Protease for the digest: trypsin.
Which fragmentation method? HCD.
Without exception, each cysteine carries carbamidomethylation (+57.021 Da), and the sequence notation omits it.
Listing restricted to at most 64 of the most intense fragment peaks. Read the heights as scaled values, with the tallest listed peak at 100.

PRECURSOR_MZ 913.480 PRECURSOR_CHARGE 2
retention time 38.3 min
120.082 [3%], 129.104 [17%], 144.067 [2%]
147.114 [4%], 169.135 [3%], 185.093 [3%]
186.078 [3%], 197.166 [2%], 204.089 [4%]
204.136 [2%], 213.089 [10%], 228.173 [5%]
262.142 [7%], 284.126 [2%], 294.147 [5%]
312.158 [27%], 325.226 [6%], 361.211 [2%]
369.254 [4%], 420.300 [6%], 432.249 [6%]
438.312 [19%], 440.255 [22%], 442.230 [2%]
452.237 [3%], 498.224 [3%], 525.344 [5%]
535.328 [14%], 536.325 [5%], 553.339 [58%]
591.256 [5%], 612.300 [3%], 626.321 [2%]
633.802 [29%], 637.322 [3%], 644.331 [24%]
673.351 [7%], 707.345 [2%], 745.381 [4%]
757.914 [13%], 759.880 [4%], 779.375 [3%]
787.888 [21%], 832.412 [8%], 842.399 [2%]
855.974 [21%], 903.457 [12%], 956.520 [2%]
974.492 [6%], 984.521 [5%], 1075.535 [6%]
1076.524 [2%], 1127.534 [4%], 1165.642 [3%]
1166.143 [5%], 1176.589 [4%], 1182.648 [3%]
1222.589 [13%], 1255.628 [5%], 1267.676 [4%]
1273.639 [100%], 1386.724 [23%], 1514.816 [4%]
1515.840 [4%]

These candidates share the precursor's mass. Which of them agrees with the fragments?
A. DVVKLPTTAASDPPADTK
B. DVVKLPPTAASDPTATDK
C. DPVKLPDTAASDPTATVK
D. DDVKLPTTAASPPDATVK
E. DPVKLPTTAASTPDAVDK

E, namely DPVKLPTTAASTPDAVDK.

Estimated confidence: high
Ions assigned: y13 1273.639, b5 553.339, b3 312.158, y6 644.331, y14 1386.724, b4 440.255, y17^2 855.974, internal-PVKL 438.312, y1-H2O 129.104, b5-H2O 535.328, y15^2 757.914, y9 903.457, b2 213.089, y8 832.412, y2 262.142, internal-PVK 325.226, y4 432.249, y11 1075.535, y10 974.492, internal-VK 228.173, a5 525.344, b3-H2O 294.147, y13-H2O 1255.628, y1 147.114, y15 1514.816, y7 745.381, y12 1176.589, a2 185.093, internal-PDAVD 498.224, y13^2 637.322, b12 1182.648, y3 361.211, y6-H2O 626.321, internal-PDA 284.126, internal-PTTAA 442.230